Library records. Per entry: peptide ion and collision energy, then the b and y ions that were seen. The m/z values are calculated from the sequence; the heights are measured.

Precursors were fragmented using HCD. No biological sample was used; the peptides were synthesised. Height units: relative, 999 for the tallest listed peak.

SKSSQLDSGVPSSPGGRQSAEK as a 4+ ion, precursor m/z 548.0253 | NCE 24
147.11 : 9 "y1"
216.13 : 22 "b2"
373.69 : 7 "b7²⁺"
390.20 : 5 "b4"
400.87 : 309 "y12³⁺"
417.20 : 6 "b8²⁺"
433.89 : 4 "y13³⁺"
445.71 : 17 "b9²⁺"
465.24 : 15 "y9²⁺"
495.25 : 28 "b10²⁺"
508.76 : 19 "y10²⁺"
518.26 : 18 "b5"
543.77 : 8 "b11²⁺"
552.28 : 39 "y11²⁺"
600.80 : 999 "y12²⁺"
631.34 : 11 "b6"
650.34 : 12 "y13²⁺"
678.85 : 23 "y14²⁺"
722.36 : 39 "y15²⁺"
746.37 : 21 "b7"
779.88 : 26 "y16²⁺"
833.40 : 8 "b8"
836.42 : 3 "y17²⁺"
890.42 : 129 "b9"
929.48 : 12 "y9"
989.49 : 66 "b10"
1016.51 : 4 "y10"

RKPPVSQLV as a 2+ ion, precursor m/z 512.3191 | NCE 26
118.09 : 44 "y1"
231.17 : 199 "y2"
285.20 : 92 "b2"
359.23 : 27 "y3"
397.24 : 305 "b7²⁺"
446.26 : 71 "y4"
453.78 : 999 "b8²⁺"
545.33 : 87 "y5"
578.38 : 220 "b5"
642.38 : 36 "y6"
665.41 : 78 "b6"
739.43 : 117 "y7"
793.47 : 268 "b7"
906.55 : 52 "b8"

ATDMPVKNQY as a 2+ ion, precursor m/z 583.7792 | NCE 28
173.09 : 146 "b2"
182.08 : 129 "y1"
288.12 : 804 "b3"
310.14 : 20 "y2"
374.70 : 160 "y6²⁺"
419.16 : 81 "b4"
424.18 : 24 "y3"
429.21 : 23 "b8²⁺"
440.22 : 37 "y7²⁺"
493.24 : 32 "b9²⁺"
497.74 : 6 "y8²⁺"
516.21 : 20 "b5"
548.26 : 7 "y9²⁺"
552.28 : 168 "y4"
615.28 : 25 "b6"
651.35 : 43 "y5"
743.38 : 21 "b7"
748.40 : 999 "y6"
857.42 : 72 "b8"
879.44 : 90 "y7"
985.48 : 91 "b9"
994.47 : 141 "y8"
1095.51 : 7 "y9"

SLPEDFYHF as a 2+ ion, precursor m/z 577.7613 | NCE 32
166.09 : 168 "y1"
201.12 : 151 "b2"
303.15 : 423 "y2"
466.21 : 92 "y3"
477.70 : 999 "y7²⁺"
613.28 : 85 "y4"
728.30 : 309 "y5"
857.35 : 336 "y6"
954.40 : 511 "y7"

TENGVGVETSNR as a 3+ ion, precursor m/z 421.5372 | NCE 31
175.12 : 650 "y1"
231.10 : 234 "b2"
376.19 : 222 "y3"
402.16 : 156 "b4"
477.24 : 999 "y4"
558.25 : 69 "b6"
606.28 : 723 "y5"
762.37 : 137 "y7"

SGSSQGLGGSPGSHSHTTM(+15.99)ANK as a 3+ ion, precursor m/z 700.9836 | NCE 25
232.09 : 80 "b3"
319.12 : 51 "b4"
447.18 : 127 "b5"
504.20 : 35 "b6"
617.29 : 122 "b7"
642.28 : 191 "b15²⁺"
642.29 : 191 "y12²⁺"
674.31 : 62 "b8"
685.81 : 88 "y13²⁺"
710.81 : 54 "b16²⁺"
714.32 : 228 "y14²⁺"
742.83 : 999 "y15²⁺"
799.37 : 248 "y16²⁺"
827.88 : 951 "y17²⁺"
891.91 : 171 "y18²⁺"
935.43 : 85 "y19²⁺"

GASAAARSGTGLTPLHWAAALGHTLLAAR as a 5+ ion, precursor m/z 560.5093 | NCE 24
129.07 : 999 "b2"
175.12 : 49 "y1"
216.10 : 493 "b3"
261.16 : 102 "y7³⁺"
287.14 : 264 "b4"
317.19 : 75 "y3"
358.17 : 142 "b5"
365.22 : 96 "y11³⁺"
391.24 : 80 "y7²⁺"
419.75 : 112 "y8²⁺"
430.28 : 203 "y4"
496.61 : 196 "y14³⁺"
534.31 : 148 "y15³⁺"
543.36 : 155 "y5"
547.33 : 198 "y11²⁺"
551.29 : 177 "b13²⁺"
566.66 : 697 "y16³⁺"
582.85 : 262 "y12²⁺"
600.34 : 468 "y17³⁺"
638.04 : 136 "y18³⁺"
644.41 : 205 "y6"
657.04 : 318 "y19³⁺"
675.89 : 391 "y13²⁺"
709.73 : 139 "y21³⁺"
744.42 : 122 "y14²⁺"
838.49 : 76 "y8"
849.48 : 154 "y16²⁺"

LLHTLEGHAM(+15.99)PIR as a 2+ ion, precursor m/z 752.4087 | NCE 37
175.12 : 397 "y1"
227.18 : 76 "b2"
364.23 : 999 "b3"
385.26 : 403 "y3"
463.73 : 51 "y8²⁺"
465.28 : 260 "b4"
532.29 : 76 "y4"
570.80 : 87 "y10²⁺"
578.37 : 63 "b5"
603.33 : 113 "y5"
639.32 : 202 "y11²⁺"
740.39 : 72 "y6"
764.43 : 49 "b7"
797.41 : 297 "y7"
926.45 : 275 "y8"
972.53 : 61 "b9"
1039.54 : 310 "y9"
1140.58 : 236 "y10"